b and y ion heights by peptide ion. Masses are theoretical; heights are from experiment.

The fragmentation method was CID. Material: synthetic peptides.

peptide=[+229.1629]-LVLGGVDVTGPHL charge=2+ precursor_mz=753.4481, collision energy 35
1) 269.161 [80] "y2"
2) 343.254 [190] "b1"
3) 366.214 [120] "y3"
4) 423.235 [150] "y4"
5) 442.323 [260] "b2"
6) 524.283 [210] "y5"
7) 555.407 [230] "b3"
8) 612.428 [90] "b4"
9) 623.351 [420] "y6"
10) 669.450 [120] "b5"
11) 687.901 [779] "b12^2+"
12) 738.378 [60] "y7"
13) 768.518 [160] "b6"
14) 837.446 [20] "y8"
15) 883.545 [999] "b7"
16) 894.468 [50] "y9"
17) 951.489 [210] "y10"
18) 982.613 [350] "b8"
19) 1064.573 [190] "y11"
20) 1083.661 [370] "b9"
21) 1140.683 [370] "b10"
22) 1163.642 [160] "y12"
23) 1237.735 [30] "b11"

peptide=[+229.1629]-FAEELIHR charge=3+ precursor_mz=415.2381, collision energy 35
1) 156.593 [70] "y2^2+"
2) 175.119 [200] "y1"
3) 213.135 [150] "y3^2+"
4) 269.677 [360] "y4^2+"
5) 312.178 [859] "y2"
6) 334.198 [230] "y5^2+"
7) 377.239 [140] "b1"
8) 398.719 [30] "y6^2+"
9) 425.262 [999] "y3"
10) 448.276 [310] "b2"
11) 535.298 [250] "b7^2+"
12) 538.346 [380] "y4"
13) 577.318 [579] "b3"
14) 667.389 [110] "y5"
15) 706.361 [899] "b4"
16) 819.445 [350] "b5"
17) 932.529 [70] "b6"

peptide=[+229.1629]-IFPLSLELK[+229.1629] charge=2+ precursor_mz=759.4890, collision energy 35
1) 343.254 [380] "b1"
2) 376.276 [190] "y1"
3) 489.360 [270] "y2"
4) 490.323 [519] "b2"
5) 514.831 [10] "y7^2+"
6) 587.375 [50] "b3"
7) 588.365 [150] "y8^2+"
8) 618.402 [170] "y3"
9) 700.460 [120] "b4"
10) 731.486 [340] "y4"
11) 787.492 [110] "b5"
12) 818.518 [200] "y5"
13) 900.576 [70] "b6"
14) 931.603 [80] "y6"
15) 1028.655 [999] "y7"
16) 1029.618 [589] "b7"
17) 1142.702 [80] "b8"
18) 1175.724 [440] "y8"

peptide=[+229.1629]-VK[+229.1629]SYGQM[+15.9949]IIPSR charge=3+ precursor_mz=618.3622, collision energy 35
1) 175.119 [20] "y1"
2) 180.106 [10] "y3^2+"
3) 293.190 [10] "y5^2+"
4) 329.239 [60] "b1"
5) 343.752 [110] "b2^2+"
6) 359.204 [310] "y3"
7) 387.268 [160] "b3^2+"
8) 430.737 [30] "y7^2+"
9) 459.247 [20] "y8^2+"
10) 468.800 [420] "b4^2+"
11) 472.288 [230] "y4"
12) 497.310 [210] "b5^2+"
13) 561.340 [500] "b6^2+"
14) 584.295 [20] "y10^2+"
15) 585.372 [180] "y5"
16) 634.857 [290] "b7^2+"
17) 686.497 [20] "b2"
18) 691.399 [669] "b8^2+"
19) 732.407 [70] "y6"
20) 747.941 [999] "b9^2+"
21) 762.924 [170] "y11^2+"
22) 773.529 [20] "b3"
23) 796.468 [40] "b10^2+"
24) 839.984 [220] "b11^2+"
25) 860.466 [10] "y7"
26) 917.487 [140] "y8"
27) 936.592 [20] "b4"
28) 993.613 [10] "b5"
29) 1080.551 [60] "y9"
30) 1121.672 [30] "b6"
31) 1167.583 [30] "y10"

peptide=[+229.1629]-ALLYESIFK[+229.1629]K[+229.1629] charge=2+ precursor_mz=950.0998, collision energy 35
1) 301.207 [190] "b1"
2) 376.276 [260] "y1"
3) 414.291 [539] "b2"
4) 527.375 [669] "b3"
5) 540.863 [150] "y5^2+"
6) 605.384 [60] "y6^2+"
7) 686.916 [140] "y7^2+"
8) 690.439 [370] "b4"
9) 733.534 [410] "y2"
10) 743.458 [110] "y8^2+"
11) 762.466 [420] "b9^2+"
12) 800.000 [340] "y9^2+"
13) 819.481 [809] "b5"
14) 880.602 [749] "y3"
15) 906.513 [390] "b6"
16) 993.686 [250] "y4"
17) 1019.597 [250] "b7"
18) 1080.718 [939] "y5"
19) 1166.666 [210] "b8"
20) 1209.761 [669] "y6"
21) 1372.824 [999] "y7"
22) 1485.908 [500] "y8"
23) 1523.924 [450] "b9"
24) 1598.992 [250] "y9"